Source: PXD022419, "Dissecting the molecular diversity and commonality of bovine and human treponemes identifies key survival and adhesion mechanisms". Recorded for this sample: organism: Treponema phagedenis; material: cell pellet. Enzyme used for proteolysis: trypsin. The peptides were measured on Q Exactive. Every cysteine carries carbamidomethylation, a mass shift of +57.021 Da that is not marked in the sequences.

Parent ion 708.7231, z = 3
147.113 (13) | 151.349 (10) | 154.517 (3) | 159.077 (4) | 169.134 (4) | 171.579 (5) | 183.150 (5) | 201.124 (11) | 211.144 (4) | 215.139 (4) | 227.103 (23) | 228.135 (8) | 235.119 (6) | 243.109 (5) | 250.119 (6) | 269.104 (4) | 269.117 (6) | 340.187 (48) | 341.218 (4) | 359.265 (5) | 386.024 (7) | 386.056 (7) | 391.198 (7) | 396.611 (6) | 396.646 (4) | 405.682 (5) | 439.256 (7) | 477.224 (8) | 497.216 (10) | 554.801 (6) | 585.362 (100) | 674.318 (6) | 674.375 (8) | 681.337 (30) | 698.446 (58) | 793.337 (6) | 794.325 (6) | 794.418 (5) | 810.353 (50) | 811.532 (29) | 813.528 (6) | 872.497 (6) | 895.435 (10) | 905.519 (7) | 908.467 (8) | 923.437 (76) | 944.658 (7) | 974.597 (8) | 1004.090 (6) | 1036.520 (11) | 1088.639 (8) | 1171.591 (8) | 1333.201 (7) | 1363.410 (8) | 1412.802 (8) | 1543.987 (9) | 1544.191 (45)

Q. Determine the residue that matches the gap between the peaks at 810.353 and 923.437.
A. The match is leucine or isoleucine (L/I): gap 113.084, residue mass 113.084.

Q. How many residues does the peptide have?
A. It contains 18 residues.

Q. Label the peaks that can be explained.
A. {"y_1": 147.11, "y_3": 359.27, "y_5": 585.36, "y_6": 698.45, "y_7": 811.53, "y_8": 974.60, "y_9": 1088.64, "b_2": 243.11, "b_4": 477.22, "b_7": 810.35, "b_7++": 405.68, "b_8": 923.44, "b_9": 1036.52, "y_6-NH3++": 341.22, "b_7-NH3": 793.34, "internal IP-CO": 183.15, "internal IP": 211.14, "internal PE": 227.10, "internal IN": 228.14, "internal PH": 235.12, "internal IPE": 340.19, "internal INY": 391.20, "internal PELV": 439.26, "internal PHFD": 497.22, "internal PHFDAL": 681.34}

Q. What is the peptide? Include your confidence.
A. NQPHFDALINYIIPELVK - 99%

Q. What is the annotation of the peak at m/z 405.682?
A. The ion b_7++ gives the peak at m/z 405.682; it corresponds to the first 7 residues (NQPHFDA), charge 2+.